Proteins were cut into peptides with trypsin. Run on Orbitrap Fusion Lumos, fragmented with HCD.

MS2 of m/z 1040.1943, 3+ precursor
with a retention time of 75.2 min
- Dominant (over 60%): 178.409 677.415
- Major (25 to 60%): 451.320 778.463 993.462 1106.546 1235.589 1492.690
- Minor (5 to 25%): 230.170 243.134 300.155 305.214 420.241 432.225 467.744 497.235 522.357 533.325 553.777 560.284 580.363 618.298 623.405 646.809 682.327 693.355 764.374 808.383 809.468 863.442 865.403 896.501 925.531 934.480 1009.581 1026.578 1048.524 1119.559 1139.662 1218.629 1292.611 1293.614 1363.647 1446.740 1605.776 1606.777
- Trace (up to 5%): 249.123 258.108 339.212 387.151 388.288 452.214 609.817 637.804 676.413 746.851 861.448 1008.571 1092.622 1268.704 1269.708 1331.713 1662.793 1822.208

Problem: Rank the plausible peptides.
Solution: [+304.2071]-DLC[+57.0215]DGQLEGAEIGSTEITFTPEK[+304.2071], probability 99%

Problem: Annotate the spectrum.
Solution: {"y1": 451.320, "y2": 580.363, "y3": 677.415, "y3++": 339.212, "y4": 778.463, "y5": 925.531, "y6": 1026.578, "y7": 1139.662, "y8": 1268.704, "b1": 420.241, "b2": 533.325, "b3": 693.355, "b4": 808.383, "b5": 865.403, "b6": 993.462, "b7": 1106.546, "b8": 1235.589, "b9": 1292.611, "b10": 1363.647, "b11": 1492.690, "b12": 1605.776, "b13": 1662.793, "y6-H2O": 1008.571, "int. LE": 243.134, "int. TF": 249.123, "int. EGA": 258.108, "int. LEG": 300.155, "int. EGAE": 387.151, "whole tag": 305.214, "b9 iso1": 1293.614, "b12 iso1": 1606.777}
Further peaks fit a co-eluting peptide: [+304.2071]-AEGSDVANAVLDGADC[+57.0215]IM[+15.9949]LSGETAK[+304.2071], 3+, precursor 1040.19. Ions: y2 522.357, y3 623.405, b5 764.374, y5 809.468, b6 863.442, y6 896.501, b7 934.480, y7 1009.581, b8 1048.524, b9 1119.559, b10 1218.629, y9 1269.708, b11 1331.713, b12 1446.740